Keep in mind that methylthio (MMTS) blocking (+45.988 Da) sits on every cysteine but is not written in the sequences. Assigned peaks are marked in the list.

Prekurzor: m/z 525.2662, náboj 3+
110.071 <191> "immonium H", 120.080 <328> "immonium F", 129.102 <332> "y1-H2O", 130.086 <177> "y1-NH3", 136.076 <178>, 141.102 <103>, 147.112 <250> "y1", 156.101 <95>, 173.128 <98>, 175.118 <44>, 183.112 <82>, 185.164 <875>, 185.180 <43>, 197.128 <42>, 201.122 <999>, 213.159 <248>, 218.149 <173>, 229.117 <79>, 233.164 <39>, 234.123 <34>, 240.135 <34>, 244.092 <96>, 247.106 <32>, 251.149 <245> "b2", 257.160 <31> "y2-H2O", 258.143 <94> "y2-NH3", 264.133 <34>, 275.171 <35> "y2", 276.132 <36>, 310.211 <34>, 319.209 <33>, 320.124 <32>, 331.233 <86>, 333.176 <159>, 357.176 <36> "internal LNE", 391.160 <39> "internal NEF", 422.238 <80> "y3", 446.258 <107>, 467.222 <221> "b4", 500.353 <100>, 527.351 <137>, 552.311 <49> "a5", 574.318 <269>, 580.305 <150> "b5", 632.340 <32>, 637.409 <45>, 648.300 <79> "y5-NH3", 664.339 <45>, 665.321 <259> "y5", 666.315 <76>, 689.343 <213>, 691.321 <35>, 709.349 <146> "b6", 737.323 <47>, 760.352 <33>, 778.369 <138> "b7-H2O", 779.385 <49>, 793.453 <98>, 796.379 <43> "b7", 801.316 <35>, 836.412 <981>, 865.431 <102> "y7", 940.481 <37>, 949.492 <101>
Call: LHTDIESLNEFQK, 99%
Modifications: none
Formula: C69H108N18O24
Calculated monoisotopic mass: 1572.7784 Da
Intensity explained: 33%
Protein match: Regulator of Ty1 transposition protein 107 (RTT107, P38850)
Position in protein: 779-791
Organism: Saccharomyces cerevisiae

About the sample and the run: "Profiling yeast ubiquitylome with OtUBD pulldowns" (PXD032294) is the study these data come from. organism=Saccharomyces cerevisiae. The sample: material: whole cell lysate, affinity pulldown eluate; medium: YPD; time: mid-exponential phase. The digestion used trypsin. The instrument was Q Exactive.